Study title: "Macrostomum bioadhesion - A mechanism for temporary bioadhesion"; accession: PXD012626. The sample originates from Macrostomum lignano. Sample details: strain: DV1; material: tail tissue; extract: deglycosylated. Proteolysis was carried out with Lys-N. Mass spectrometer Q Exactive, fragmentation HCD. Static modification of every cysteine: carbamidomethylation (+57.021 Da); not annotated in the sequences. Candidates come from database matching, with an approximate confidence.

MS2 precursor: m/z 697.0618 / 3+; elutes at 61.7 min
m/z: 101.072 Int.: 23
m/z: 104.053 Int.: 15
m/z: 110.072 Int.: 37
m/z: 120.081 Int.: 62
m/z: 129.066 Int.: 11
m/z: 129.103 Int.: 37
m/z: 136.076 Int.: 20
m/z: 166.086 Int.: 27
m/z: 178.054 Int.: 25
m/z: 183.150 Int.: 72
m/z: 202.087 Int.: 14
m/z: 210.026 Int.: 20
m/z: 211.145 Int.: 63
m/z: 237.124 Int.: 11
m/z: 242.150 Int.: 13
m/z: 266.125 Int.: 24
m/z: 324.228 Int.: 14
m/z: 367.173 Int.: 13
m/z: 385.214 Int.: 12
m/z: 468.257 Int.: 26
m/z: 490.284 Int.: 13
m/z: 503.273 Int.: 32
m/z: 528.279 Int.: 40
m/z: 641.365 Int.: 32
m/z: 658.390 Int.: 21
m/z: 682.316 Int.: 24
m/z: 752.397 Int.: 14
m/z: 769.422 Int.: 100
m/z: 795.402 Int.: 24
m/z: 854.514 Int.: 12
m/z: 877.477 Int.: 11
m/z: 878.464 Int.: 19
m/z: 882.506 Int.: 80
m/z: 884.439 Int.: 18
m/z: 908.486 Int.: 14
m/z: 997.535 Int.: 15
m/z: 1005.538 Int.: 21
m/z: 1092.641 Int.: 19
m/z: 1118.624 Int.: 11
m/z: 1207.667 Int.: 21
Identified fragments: {"y4": 468.257, "y9": 997.535, "y11": 1207.667, "b6": 528.279, "b7": 641.365, "b8": 769.422, "b8++": 385.214, "b9": 882.506, "b10++": 490.284, "b11": 1092.641, "b8-NH3": 752.397, "a9": 854.514, "IPL internal": 324.228, "THQ internal": 367.173, "immonium Q": 101.072, "immonium H": 110.072}
Top hit: KGGLGDLQIPLLSDLTHQIA
Chance of being right: 0.90
Could also be: none close
Formula: C93H157N25O29 | Theoretical neutral mass: 2088.1579 Da | Precursor error: +2.7 ppm | Matched intensity: 44% | Bonds covered: 7 of 19 | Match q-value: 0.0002 | Observed mass: 2088.164 Da